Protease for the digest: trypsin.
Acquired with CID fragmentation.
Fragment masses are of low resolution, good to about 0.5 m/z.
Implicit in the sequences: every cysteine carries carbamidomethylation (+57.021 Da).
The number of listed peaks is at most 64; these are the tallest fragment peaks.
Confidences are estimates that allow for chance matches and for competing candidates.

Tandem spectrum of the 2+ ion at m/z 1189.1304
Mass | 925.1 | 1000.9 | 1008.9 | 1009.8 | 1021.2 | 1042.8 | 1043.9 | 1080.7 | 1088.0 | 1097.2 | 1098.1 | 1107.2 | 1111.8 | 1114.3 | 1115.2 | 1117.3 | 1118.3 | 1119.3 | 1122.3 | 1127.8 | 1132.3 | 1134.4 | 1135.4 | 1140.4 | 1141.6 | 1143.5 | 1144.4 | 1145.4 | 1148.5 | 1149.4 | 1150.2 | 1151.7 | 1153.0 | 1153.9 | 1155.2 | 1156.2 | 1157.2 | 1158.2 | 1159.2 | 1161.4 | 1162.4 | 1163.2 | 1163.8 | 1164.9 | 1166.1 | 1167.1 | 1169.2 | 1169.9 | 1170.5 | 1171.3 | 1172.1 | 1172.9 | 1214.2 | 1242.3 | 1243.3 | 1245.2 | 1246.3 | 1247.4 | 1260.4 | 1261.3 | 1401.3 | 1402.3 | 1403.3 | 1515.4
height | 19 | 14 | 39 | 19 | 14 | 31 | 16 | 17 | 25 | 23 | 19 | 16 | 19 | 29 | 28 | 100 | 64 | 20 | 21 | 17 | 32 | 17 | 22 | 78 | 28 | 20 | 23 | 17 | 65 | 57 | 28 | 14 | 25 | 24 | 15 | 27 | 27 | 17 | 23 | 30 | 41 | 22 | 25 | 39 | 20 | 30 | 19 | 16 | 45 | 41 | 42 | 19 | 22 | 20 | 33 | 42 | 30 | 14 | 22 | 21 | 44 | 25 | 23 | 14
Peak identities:
- y11+, 1117.3
- y12+, 1245.2
- y14+, 1401.3
- b12+, 1132.3
- b13+, 1260.4
- b12-H2O+, 1114.3
- b13-H2O+, 1242.3
- y11+ M+1, 1118.3
- y12+ M+1, 1246.3
- b13+ M+1, 1261.3
- y14+ M+1, 1402.3
Ranking:
1) ATIGFSGTQLGVQPSPVVAAFSSR - 60%
2) something unlisted - 40%